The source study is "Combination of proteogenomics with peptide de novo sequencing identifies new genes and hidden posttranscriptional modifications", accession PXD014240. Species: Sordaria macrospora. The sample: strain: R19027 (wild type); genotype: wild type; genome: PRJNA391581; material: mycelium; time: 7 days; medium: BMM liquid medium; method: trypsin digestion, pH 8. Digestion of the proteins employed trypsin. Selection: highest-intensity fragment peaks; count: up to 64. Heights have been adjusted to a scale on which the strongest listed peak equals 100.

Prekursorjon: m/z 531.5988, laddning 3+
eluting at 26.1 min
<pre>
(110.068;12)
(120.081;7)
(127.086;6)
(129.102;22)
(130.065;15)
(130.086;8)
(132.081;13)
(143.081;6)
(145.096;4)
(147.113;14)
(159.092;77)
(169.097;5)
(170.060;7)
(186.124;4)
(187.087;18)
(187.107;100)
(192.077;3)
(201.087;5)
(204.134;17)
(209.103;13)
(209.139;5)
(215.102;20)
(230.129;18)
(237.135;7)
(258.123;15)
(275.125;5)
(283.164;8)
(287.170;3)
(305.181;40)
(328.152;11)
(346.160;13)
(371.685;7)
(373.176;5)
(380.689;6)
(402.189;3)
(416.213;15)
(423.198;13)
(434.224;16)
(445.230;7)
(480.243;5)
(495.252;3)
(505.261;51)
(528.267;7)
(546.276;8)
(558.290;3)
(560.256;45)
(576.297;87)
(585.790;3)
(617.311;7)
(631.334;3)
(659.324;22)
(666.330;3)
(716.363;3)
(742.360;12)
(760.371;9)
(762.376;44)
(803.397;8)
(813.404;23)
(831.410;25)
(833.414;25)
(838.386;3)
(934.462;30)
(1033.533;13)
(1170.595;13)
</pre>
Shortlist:
1) DVAHHVTAWAAETGK - 0.99
Theoretical neutral mass: 1591.7743 Da | Cleavages seen: 12 of 14 | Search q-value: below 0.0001 | From protein: PH domain-containing protein (SMACR_00211, A0A8S9A1B3) | Organism: Sordaria macrospora | Neutral mass: 1591.775 Da | Residues whose order the peaks leave open: D1-V2, A3-H4
Interpreted peaks: 187.107: a2 | 576.297: y6 | 159.092: immonium W | 505.261: y5 | 560.256: b5 | 762.376: y7 | 305.181: y3 | 934.462: y9 | 831.410: b8 | 833.414: y8 | 813.404: b8-H2O | 659.324: b6 | 129.102: y1-H2O | 215.102: b2 | 230.129: AW-CO internal | 204.134: y2 | 434.224: y4 | 416.213: b8^2 | 258.123: AW internal | 147.113: y1 | 1033.533: y10 | 1170.595: y11 | 346.160: AHH internal | 423.198: b4 | 209.103: y4-NH3^2 | 742.360: b7-H2O | 760.371: b7 | 130.086: y1-NH3 | 445.230: VAHH internal | 237.135: HV internal | 371.685: b7-H2O^2 | 380.689: b7^2 | 143.081: AA internal | 209.139: HV-CO internal | 201.087: AE internal | 275.125: HH internal | 373.176: y7-NH3^2 | 186.124: y2-H2O | 558.290: y6-H2O | 287.170: y3-H2O | 631.334: a6